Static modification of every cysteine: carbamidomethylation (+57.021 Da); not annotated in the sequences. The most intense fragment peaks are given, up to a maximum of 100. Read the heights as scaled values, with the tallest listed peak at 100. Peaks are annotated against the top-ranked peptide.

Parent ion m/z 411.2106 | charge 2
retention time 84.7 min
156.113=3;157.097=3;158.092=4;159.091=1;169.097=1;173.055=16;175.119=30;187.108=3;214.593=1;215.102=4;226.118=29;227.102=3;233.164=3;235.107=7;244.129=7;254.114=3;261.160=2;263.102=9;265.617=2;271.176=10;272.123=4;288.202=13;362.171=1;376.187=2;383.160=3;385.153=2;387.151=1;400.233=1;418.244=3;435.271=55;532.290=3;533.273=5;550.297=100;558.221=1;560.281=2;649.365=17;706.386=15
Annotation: 175.119 -> y1 +R; 288.202 -> y2 +L; 435.271 -> y3 +F; 550.297 -> y4 +D; 649.365 -> y5 +V; 706.386 -> y6 +G; 173.055 -> b2 +N(deam)G; 272.123 -> b3 +V; 387.151 -> b4 +D; 158.092 -> y1-NH3; 271.176 -> y2-NH3; 418.244 -> y3-NH3; 532.290 -> y4-H2O; 533.273 -> y4-NH3; 254.114 -> b3-H2O; 244.129 -> a3; 157.097 -> internal GV; 187.108 -> internal VD-CO; 215.102 -> internal VD; 233.164 -> internal FL-CO; 235.107 -> internal DF-CO; 261.160 -> internal FL; 263.102 -> internal DF; 362.171 -> internal VDF; 376.187 -> internal DFL
Candidate sequences:
* N(deam)GVDFLR | 99%
Precursor mass error: -1.5 ppm
Intensity explained: 86%
Bond coverage: 6 of 6
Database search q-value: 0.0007
Organism: Ruegeria pomeroyi
Observed mass: 820.407 Da
Order not shown by the fragments: none

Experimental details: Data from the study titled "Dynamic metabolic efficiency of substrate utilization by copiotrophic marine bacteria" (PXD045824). The study covers Alteromonas macleodii and Ruegeria pomeroyi DSS-3. The sample: strain: DSS-3; material: cells; medium: acetate. Protease used: trypsin. MS/MS acquired on Orbitrap Fusion.